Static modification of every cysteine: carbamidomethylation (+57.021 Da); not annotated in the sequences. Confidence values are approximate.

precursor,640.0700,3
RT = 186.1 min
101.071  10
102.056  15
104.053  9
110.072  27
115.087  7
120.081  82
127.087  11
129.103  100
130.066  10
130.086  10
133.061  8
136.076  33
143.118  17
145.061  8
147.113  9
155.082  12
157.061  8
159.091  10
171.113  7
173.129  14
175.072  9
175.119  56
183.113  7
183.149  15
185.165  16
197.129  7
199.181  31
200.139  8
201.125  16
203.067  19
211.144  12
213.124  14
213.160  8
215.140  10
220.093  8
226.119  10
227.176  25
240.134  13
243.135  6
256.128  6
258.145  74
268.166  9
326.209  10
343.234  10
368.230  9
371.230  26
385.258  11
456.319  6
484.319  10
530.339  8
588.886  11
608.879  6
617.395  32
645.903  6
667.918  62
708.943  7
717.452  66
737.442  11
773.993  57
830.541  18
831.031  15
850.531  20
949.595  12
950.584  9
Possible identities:
1) SGLLLVTGPLVLNRVPLR at M+1, probability 90%
Mods: none | Chemical formula: C88H157N25O22 | Monoisotopic mass: 1916.1935 Da | Cleavages seen: 10 of 17 | Protein match: Large ribosomal subunit protein eL6 (RPL6, Q02878) | Species: Homo sapiens
Assignments: 127.087 = internal GP-CO, 143.118 = internal GL-CO, 145.061 = b2, 155.082 = internal GP, 171.113 = internal GL, 173.129 = internal VT-CO, 175.119 = y1, 183.113 = internal VT-H2O, 183.149 = internal PL-CO, 185.165 = internal LV-CO, 197.129 = internal VP, 199.181 = internal LL-CO, 201.125 = internal VT, 211.144 = internal PL, 213.160 = internal LV, 227.176 = internal LL, 240.134 = b3-H2O, 256.128 = internal TGP, 258.145 = b3, 268.166 = internal GPL, 343.234 = a4, 368.230 = y3-NH3, 371.230 = b4, 385.258 = y3, 456.319 = a5, 484.319 = b5, 588.886 = y10++, 608.879 = y11-NH3++, 617.395 = y11++, 667.918 = y12++, 708.943 = b14-NH3++, 717.452 = b14++, 737.442 = y6-NH3, 773.993 = y14++, 830.541 = y15++, 850.531 = y7-NH3, 949.595 = y8-NH3

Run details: organism=Homo sapiens. Recorded for this sample: material: peripheral blood mononuclear cells; treatment: inflammatory stimulation; extract: nuclear proteins; method: Q Exactive LC-MS/MS. Fragmentation type: HCD.